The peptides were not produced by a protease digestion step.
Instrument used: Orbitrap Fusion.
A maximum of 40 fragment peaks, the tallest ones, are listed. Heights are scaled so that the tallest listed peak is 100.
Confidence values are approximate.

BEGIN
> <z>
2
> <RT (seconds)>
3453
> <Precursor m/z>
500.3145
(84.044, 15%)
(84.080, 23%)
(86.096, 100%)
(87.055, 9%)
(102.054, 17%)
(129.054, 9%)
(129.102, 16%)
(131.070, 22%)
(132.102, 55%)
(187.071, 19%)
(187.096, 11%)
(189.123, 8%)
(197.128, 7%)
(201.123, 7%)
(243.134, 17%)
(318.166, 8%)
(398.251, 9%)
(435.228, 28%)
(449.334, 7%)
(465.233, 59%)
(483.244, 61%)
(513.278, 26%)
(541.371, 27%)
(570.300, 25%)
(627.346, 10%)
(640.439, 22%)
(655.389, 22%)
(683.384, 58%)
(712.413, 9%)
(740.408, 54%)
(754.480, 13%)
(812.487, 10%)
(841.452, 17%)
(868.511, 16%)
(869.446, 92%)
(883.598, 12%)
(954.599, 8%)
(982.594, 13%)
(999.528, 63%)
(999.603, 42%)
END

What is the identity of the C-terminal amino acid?
L/I = leucine or isoleucine.

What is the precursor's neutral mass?
998.614 Da; that is (m/z − 1.00728) times 2.

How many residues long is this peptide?
Its length is 9 residues.

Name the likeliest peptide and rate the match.
KLTVVVNNI, probability 99%

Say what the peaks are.
86.10 imm(L/I), 132.10 y1, 541.37 b5, 84.08 imm(K-NH3), 640.44 b6, 754.48 b7, 87.06 imm(N)
Another precursor seems to contribute: RIQDGLGEL/2 at m/z 500.78, with 318.17 y3, 398.25 b3, 513.28 b4, 570.30 b5, 683.38 b6, 740.41 b7, 869.45 b8